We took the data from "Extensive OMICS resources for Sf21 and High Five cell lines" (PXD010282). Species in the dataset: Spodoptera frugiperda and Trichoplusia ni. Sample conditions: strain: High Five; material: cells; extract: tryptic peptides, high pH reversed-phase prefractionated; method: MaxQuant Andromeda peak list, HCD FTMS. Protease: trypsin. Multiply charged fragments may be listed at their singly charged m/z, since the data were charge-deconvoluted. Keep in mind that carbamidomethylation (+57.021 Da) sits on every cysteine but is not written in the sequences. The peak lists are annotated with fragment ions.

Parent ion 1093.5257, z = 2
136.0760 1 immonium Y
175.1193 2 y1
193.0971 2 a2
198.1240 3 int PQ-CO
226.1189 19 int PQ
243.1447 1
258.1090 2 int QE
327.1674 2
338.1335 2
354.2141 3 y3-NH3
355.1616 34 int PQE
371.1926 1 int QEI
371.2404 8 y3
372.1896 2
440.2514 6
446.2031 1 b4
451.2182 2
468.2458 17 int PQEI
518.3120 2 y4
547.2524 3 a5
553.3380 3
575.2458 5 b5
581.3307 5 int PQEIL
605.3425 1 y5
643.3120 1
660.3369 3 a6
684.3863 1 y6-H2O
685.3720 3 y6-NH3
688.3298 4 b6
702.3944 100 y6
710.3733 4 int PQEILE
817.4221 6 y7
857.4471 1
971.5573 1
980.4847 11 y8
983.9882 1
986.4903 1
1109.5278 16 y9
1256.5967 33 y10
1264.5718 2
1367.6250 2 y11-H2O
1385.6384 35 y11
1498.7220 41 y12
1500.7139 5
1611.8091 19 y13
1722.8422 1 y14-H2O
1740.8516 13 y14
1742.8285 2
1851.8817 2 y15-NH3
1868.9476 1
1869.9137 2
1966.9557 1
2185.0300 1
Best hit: GYPQEILEFEYDPSFPVR
Confidence: 0.99
Modified residues: none
Monoisotopic mass: 2185.0368 Da
Error: +0.0 ppm
Share of listed intensity explained: 91%
Bond coverage: 13 of 17
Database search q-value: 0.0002
Protein match: Cytosolic purine 5'-nucleotidase isoform X1 (LOC113497953, A0A7E5VZ43)
Residues: 135-152
Organism: Trichoplusia ni
Stretches of unproven order: G1-Q4, P16-V17